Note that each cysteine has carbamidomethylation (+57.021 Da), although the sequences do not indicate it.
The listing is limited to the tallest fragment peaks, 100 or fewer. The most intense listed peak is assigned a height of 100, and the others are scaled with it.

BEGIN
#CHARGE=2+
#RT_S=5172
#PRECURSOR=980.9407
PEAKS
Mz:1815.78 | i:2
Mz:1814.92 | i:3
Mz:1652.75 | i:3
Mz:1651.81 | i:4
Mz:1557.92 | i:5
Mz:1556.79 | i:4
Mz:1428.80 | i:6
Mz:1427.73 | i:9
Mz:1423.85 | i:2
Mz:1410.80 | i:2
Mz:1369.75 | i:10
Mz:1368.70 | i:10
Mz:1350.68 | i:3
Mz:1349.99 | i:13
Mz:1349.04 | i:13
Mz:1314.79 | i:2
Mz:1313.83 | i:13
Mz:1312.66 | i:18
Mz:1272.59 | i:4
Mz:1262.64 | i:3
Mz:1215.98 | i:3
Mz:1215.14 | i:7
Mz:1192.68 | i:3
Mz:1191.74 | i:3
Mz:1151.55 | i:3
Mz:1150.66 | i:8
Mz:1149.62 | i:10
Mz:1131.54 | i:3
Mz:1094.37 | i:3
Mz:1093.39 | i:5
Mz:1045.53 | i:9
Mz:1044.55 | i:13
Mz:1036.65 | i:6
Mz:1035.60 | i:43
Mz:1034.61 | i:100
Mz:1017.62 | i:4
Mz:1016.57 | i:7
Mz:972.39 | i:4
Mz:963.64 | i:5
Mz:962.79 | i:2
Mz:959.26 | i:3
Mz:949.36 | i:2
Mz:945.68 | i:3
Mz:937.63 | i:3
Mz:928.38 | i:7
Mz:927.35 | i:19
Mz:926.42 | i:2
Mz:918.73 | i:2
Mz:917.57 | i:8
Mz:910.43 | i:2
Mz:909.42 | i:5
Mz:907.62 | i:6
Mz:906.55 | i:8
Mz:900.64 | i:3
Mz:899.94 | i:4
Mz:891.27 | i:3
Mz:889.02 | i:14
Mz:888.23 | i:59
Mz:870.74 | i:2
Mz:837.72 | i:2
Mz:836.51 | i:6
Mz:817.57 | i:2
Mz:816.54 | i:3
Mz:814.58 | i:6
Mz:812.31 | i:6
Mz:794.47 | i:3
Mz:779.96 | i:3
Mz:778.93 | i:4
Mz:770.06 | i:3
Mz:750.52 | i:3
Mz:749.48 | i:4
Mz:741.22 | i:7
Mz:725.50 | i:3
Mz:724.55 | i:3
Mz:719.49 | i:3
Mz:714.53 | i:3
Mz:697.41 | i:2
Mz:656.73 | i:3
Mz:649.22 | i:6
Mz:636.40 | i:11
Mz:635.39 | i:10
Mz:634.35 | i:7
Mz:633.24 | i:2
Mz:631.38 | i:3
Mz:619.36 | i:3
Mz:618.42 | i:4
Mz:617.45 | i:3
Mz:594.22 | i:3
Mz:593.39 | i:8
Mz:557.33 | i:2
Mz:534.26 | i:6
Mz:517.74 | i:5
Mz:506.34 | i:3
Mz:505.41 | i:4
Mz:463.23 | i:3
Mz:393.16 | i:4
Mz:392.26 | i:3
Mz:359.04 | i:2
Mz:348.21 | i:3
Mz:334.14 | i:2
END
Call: ADFAEDYDPTSRPWYK
Est. probability: 99%
Runners-up: none
PTMs: none | Formula: C90H121N21O29 | Precursor error: +1.5 ppm | Intensity explained: 59% | Cleavages seen: 13 of 15 | From protein: Methyl-accepting chemotaxis protein McpC (mcpC, P54576) | Residues: 122-137 | Organism: Bacillus subtilis | Observed mass: 1959.867 Da | Residues the ladder does not order: A1-D2, P13-W14
Marked peaks: [(1034.61, "y8"), (888.23, "y14 2+"), (1035.60, "y8 M+1"), (927.35, "b8"), (1312.66, "y10"), (1313.83, "y10 M+1"), (1369.75, "b12 M+1"), (1149.62, "y9"), (1368.70, "b12"), (1427.73, "y11"), (593.39, "y4"), (1150.66, "y9 M+1"), (928.38, "b8 M+1"), (1016.57, "y8-H2O"), (1428.80, "y11 M+1"), (534.26, "b5"), (836.51, "y6"), (649.22, "b6"), (812.31, "b7"), (909.42, "b8-H2O"), (1557.92, "y12 M+1"), (778.93, "y12 2+"), (749.48, "y5"), (1556.79, "y12"), (1651.81, "b14"), (1131.54, "y9-H2O"), (794.47, "b7-H2O"), (594.22, "y4 M+1"), (1350.68, "b12-H2O"), (631.38, "b6-H2O"), (1814.92, "b15"), (1652.75, "b14 M+1"), (937.63, "y7"), (910.43, "b8-H2O M+1"), (1815.78, "b15 M+1"), (334.14, "b3")]

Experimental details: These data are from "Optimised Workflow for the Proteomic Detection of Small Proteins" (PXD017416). Derived from Bacillus subtilis subsp. subtilis str. 168. Enzymatic digestion was performed using trypsin. The method of fragmentation was CID. Fragments were measured at unit resolution, so match them within 0.5 m/z.